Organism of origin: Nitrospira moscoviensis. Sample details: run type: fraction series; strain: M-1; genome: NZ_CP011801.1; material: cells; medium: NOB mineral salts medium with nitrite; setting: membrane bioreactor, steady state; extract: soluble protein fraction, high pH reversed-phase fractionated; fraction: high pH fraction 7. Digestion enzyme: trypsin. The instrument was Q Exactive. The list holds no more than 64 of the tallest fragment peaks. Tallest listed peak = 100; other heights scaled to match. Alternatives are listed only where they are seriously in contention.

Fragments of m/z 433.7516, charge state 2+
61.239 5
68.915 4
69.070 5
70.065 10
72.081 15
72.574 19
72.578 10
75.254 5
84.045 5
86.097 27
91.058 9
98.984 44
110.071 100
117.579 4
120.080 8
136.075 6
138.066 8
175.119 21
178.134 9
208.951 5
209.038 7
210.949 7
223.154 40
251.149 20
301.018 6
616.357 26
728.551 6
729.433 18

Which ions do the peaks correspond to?
y1 175.119
y5 616.357
y6 729.433
b2 251.149
a2 223.154
imm. L/I 86.097
imm. H 110.071

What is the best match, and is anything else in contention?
{"HLAALWR": 0.90}

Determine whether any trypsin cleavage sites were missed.
None.

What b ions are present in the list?
b2.

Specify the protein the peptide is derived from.
Uncharacterized protein (NITMOv2_1004, A0A0K2G8Z6), residues 786 to 792.